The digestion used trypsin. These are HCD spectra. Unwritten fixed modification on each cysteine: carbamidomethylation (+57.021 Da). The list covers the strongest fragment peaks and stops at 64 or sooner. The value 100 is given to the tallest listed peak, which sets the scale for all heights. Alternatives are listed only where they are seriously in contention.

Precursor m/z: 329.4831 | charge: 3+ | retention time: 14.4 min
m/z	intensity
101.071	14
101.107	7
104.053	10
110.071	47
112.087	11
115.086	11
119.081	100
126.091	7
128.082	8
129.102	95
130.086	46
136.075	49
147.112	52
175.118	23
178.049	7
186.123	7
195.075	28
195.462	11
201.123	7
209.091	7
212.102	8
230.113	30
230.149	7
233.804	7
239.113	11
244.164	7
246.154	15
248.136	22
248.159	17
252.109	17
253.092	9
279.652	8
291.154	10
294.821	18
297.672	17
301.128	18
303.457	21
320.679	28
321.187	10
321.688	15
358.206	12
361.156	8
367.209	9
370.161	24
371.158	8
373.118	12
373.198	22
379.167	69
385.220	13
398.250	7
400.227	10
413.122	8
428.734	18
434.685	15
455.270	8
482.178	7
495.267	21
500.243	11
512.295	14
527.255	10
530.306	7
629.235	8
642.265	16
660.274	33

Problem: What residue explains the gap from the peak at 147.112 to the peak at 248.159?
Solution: Difference 101.047, in line with threonine (T) (residue mass 101.048).

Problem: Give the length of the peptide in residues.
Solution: Residues: 8.

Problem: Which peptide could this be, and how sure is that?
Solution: TQPCDHTK - firm

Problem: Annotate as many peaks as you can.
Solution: 147.112 = y1; 248.159 = y2; 385.220 = y3; 500.243 = y4; 660.274 = y5; 379.167 = y6++; 230.113 = b2; 129.102 = y1-H2O; 130.086 = y1-NH3; 230.149 = y2-H2O; 367.209 = y3-H2O; 642.265 = y5-H2O; 370.161 = y6-H2O++; 434.685 = y7-NH3++; 212.102 = b2-H2O; 373.118 = internal PCD; 413.122 = internal CDH; 101.071 = imm. Q; 101.107 = imm. K; 110.071 = imm. H

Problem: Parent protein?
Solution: CCN family member 1 (CCN1, O00622), residues 67 to 74.

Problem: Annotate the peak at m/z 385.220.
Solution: mz=385.220; ion=y3; description=the last 3 residues (HTK), charge 1+

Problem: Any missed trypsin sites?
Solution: Zero missed sites.

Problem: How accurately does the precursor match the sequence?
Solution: Taking 329.4835 as the calculated m/z, the error equals -1.3 ppm.